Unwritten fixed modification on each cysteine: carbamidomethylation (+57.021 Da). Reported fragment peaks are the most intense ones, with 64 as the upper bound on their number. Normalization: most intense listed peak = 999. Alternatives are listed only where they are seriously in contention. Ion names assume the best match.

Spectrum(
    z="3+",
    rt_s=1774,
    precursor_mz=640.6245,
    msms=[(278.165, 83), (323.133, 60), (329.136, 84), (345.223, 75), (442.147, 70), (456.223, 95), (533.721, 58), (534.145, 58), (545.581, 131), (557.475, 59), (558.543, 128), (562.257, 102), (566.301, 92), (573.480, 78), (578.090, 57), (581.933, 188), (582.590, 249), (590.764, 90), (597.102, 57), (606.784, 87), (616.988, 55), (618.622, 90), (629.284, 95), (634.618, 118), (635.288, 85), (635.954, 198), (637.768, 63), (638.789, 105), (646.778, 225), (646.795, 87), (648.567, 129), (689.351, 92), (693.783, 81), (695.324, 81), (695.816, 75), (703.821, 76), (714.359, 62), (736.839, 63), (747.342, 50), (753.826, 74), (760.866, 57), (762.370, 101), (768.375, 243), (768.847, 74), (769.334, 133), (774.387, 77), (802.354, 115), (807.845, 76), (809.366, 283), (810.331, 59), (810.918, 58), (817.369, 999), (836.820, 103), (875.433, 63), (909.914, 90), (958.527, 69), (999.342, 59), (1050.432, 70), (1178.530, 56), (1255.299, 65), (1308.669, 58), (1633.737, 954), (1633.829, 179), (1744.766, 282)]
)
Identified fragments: 634.618 [p-H2O+++], 638.789 [y10++], 695.324 [y11++], 768.847 [y12++], 817.369 [y13++], 909.914 [y15++], 1633.737 [y13], 1744.766 [y14-NH3]
Best hit: TGQPM[+15.9949]INLY[+79.9663]TDRETGK (prob. 75%); or TGQPM[+15.9949]INLYT[+79.9663]DRETGK (prob. 10%)
The peaks do not settle the modification site.
Species: Homo sapiens

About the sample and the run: The sample comes from Homo sapiens. Proteins were digested with trypsin.